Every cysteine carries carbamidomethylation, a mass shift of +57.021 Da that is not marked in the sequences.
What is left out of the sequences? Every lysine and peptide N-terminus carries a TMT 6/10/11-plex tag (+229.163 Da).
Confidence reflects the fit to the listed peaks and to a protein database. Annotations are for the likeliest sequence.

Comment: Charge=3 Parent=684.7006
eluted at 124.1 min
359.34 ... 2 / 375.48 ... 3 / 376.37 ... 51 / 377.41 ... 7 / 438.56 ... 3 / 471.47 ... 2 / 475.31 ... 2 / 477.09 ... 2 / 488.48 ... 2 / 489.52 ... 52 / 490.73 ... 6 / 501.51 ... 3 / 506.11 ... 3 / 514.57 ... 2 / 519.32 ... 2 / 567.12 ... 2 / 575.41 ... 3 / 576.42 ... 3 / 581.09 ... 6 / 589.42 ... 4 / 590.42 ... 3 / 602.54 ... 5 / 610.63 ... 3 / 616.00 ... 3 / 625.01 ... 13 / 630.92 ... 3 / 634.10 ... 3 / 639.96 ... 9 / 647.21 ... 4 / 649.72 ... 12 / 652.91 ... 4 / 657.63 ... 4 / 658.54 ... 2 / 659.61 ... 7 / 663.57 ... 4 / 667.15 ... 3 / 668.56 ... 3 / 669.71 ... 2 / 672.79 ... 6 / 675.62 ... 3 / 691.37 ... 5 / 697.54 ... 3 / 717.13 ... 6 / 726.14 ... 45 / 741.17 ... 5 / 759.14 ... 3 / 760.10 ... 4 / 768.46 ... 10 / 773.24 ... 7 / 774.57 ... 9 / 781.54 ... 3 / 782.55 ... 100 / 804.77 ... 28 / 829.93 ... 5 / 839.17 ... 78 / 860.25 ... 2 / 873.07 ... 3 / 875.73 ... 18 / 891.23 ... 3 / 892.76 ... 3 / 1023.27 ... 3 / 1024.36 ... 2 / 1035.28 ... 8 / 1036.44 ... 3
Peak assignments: 782.55 is b13++ | 839.17 is b14++ | 489.52 is y2+ | 376.37 is y1+ | 726.14 is b12++ | 804.77 is b5+ | 875.73 is b6+ | 625.01 is y10++ | 774.57 is y5+ | 639.96 is b10++ | 659.61 is y4+ | 377.41 is y1+ 13C | 691.37 is b4+ | 602.54 is y3+
ID: EQGFIACGGEDGLLK [99%]
Mods: only the fixed ones | Formula: C84[13C]8H148N20[15N]2O28S | Monoisotopic mass: 2051.0763 Da | Precursor error: +1.8 ppm | Share of listed intensity explained: 70% | Cleavages seen: 8 of 14 | Protein's organism: Homo sapiens | Residues whose order the peaks leave open: E1-F4, C7-E10

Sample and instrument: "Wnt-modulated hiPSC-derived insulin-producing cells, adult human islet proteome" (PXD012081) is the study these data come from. The sample is from Homo sapiens. Experimental condition: run type: fraction series; material: hiPSC-derived pancreatic endocrine cells and adult pancreatic islets (mixed in TMT pool); extract: basic pH reversed-phase peptide fraction. Digestion enzyme: trypsin. The mass spectrometer used was Orbitrap Fusion, with CID as the fragmentation method. Fragment m/z values are accurate only to about 0.5.